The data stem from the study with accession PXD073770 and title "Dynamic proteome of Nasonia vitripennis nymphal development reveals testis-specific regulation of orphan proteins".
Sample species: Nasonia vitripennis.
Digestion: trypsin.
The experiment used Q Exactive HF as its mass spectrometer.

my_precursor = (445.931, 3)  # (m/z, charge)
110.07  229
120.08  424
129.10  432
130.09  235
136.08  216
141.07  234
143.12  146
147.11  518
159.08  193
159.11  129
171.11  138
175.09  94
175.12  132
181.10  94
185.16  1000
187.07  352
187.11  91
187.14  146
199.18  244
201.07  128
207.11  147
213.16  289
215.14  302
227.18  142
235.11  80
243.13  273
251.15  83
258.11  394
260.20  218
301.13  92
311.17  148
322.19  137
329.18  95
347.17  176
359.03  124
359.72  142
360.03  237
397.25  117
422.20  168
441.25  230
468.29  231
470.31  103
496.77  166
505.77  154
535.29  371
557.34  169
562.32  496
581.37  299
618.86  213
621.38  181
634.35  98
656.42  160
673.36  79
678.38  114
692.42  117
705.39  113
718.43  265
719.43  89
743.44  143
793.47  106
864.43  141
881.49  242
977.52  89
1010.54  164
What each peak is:
* 147.11 = y1
* 260.20 = y2
* 397.25 = y3
* 468.29 = y4
* 581.37 = y5
* 718.43 = y6
* 359.72 = y6++
* 881.49 = y7
* 441.25 = y7++
* 1010.54 = y8
* 505.77 = y8++
* 562.32 = y9++
* 618.86 = y10++
* 213.16 = b2
* 129.10 = y1-H2O
* 130.09 = y1-NH3
* 496.77 = y8-H2O++
* 185.16 = a2
* 199.18 = internal LL-CO
* 215.14 = internal LE-CO
* 227.18 = internal LL
* 243.13 = internal LE
* 251.15 = internal HL
* 301.13 = internal YH
* 322.19 = internal HLA
* 110.07 = immonium H
* 136.08 = immonium Y
Assignment: VLLEYHLAHLK - almost certain
Mods: none | Molecular formula: C64H102N16O15 | Matched intensity: 55% | Bonds covered: 10 of 10 | From protein: Agenet-like domain-containing protein (100121281, A0A7M7HC41) | Residues whose order the peaks leave open: none